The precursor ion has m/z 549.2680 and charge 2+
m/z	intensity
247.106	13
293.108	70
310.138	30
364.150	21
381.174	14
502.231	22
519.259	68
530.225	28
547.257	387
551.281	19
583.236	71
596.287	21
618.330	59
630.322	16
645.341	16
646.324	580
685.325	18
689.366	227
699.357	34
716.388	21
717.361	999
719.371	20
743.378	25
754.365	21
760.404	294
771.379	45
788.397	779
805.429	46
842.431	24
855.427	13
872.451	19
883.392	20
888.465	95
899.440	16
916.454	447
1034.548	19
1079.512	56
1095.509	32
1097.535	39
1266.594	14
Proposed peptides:
1) RFNEVAAQY (confidence 99%)
PTMs: none; Elemental formula: C49H72N14O15; Intensity explained: 88%; Backbone bonds with an ion: 5 of 8; Protein's organism: Homo sapiens; Measured neutral mass: 1096.521 Da; Order taken from the database: R1-E4
Interpreted peaks: 293.108 is y2-NH3, 310.138 is y2, 364.150 is y3-NH3, 381.174 is y3, 519.259 is a4, 530.225 is b4-NH3, 547.257 is b4, 551.281 is y5, 618.330 is a5, 646.324 is b5, 689.366 is a6, 699.357 is b6-H2O, 717.361 is b6, 760.404 is a7, 788.397 is b7, 888.465 is a8, 916.454 is b8, 1097.535 is parent

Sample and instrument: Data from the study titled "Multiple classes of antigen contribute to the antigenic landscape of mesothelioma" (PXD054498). The sample was taken from Homo sapiens. The sample: material: pleural effusion cells; clinical group: epithelioid malignant pleural mesothelioma; extract: HLA class I peptides (W6/32 immunoprecipitation). Enzyme: none (no digestion step). For these measurements the instrument was Bruker Daltonics timsTOF series.